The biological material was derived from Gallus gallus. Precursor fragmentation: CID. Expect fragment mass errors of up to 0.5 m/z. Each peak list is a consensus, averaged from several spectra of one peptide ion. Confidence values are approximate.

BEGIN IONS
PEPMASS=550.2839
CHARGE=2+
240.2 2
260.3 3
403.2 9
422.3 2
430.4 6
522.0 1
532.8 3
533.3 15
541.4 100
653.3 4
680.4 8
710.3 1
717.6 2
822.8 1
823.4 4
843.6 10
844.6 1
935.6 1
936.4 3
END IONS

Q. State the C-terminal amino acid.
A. It is lysine (K).

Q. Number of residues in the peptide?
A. 9 residues in total.

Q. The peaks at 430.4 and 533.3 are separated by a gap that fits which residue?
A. The match is cysteine (C): gap 102.9, residue mass 103.0.

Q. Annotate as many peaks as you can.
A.
m/z 260.3: y2
m/z 430.4: y4
m/z 533.3: y5
m/z 680.4: y6
m/z 843.6: y7
m/z 240.2: b2-NH3
m/z 403.2: b3-NH3
m/z 653.3: b5-NH3
m/z 710.3: b6-NH3
m/z 823.4: b7-NH3
m/z 935.6: b8-H2O
m/z 936.4: b8-NH3
m/z 541.4: p-H2O++
m/z 844.6: y7 isotope

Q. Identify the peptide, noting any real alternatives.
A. QQYFCGILK (99%)

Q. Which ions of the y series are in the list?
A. y2, y4, y5, y6 and y7.

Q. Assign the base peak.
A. m/z: 541.4 | Ion: p-H2O++ | Description: the whole peptide after loss of water

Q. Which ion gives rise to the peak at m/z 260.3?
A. m/z 260.3 is assigned as y2, that is, the last 2 residues (LK), charge 1+.